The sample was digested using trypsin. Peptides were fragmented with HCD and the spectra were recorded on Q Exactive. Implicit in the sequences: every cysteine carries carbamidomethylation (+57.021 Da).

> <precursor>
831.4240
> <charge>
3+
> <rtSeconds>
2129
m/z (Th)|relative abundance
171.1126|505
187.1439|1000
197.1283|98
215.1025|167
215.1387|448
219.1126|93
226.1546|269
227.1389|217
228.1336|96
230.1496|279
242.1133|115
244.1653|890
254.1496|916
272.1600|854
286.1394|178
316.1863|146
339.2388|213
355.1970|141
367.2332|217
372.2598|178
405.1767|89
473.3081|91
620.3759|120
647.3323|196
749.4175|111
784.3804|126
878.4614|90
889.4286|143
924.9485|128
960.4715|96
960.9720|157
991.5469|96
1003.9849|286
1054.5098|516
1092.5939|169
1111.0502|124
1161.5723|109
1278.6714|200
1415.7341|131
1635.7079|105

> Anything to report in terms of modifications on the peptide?
Negative.

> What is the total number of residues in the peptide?
Residue count: 22.

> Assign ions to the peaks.
171.1126 b2, 187.1439 internal IT-CO, 197.1283 internal IT-H2O, 215.1387 internal IT, 226.1546 y2-H2O, 227.1389 y2-NH3, 230.1496 internal TK, 244.1653 y2, 254.1496 b3-H2O, 272.1600 b3, 316.1863 internal TIT, 367.2332 b4-H2O, 372.2598 y3, 473.3081 y4, 620.3759 y5, 749.4175 y6, 878.4614 y7, 889.4286 y14(2+), 924.9485 y15(2+), 960.4715 y16(2+), 960.9720 y16(2+)+i, 991.5469 y8, 1003.9849 y17(2+), 1054.5098 y18(2+), 1092.5939 y9, 1111.0502 y19(2+), 1161.5723 y20(2+), 1278.6714 y10, 1415.7341 y11

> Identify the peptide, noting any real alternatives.
GITITSAATTCHWTLEEFTKPK (0.99)